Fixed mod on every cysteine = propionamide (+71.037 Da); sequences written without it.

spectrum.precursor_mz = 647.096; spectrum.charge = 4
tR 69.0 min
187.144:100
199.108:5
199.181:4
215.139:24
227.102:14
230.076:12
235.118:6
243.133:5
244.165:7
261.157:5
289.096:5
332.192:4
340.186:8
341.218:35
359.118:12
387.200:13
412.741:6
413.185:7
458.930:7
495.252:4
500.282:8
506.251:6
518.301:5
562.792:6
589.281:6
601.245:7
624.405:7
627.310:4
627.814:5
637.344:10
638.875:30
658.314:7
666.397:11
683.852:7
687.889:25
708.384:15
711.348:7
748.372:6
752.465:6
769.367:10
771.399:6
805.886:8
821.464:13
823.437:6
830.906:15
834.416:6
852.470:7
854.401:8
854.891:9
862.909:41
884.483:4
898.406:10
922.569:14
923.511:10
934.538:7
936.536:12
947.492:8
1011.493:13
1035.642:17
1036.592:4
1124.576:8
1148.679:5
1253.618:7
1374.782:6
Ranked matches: {"KPLVNNWACNPELTLIAHLPDR": "very high"}
PTMs: only the fixed ones
Formula: C116H185N33O32S
Explained intensity: 22%
Cleavages seen: 12 of 21
Measured neutral mass: 2584.355 Da
Residues whose order the peaks leave open: K1-N6, C9-N10, P11-E12, P20-R22
Explained peaks:
387.200: y3+
500.282: y4+
637.344: y5+
708.384: y6+
821.464: y7+
934.538: y8+
518.301: y9++
1148.679: y10+
1374.782: y12+
687.889: y12++
458.930: y12+++
666.397: b6+
852.470: b7+
923.511: b8+
823.437: y14-NH3++
340.186: internal PEL
Probable second peptide in the scan: TLNDELEIIEGM[Oxidation]KFDR [z=3] - b2+ 215.139, y6+ 769.367, y7+ 898.406, y8+ 1011.493, y9+ 1124.576, y10+ 1253.618

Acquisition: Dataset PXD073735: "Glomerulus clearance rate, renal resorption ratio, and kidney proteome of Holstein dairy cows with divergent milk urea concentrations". The sample was taken from Bos taurus. Sample conditions: strain: German Holstein; material: kidney cortex and medulla; medium: total mixed ration, 15% crude protein. Enzymatic digestion was performed using trypsin. Instrument used: Q Exactive HF.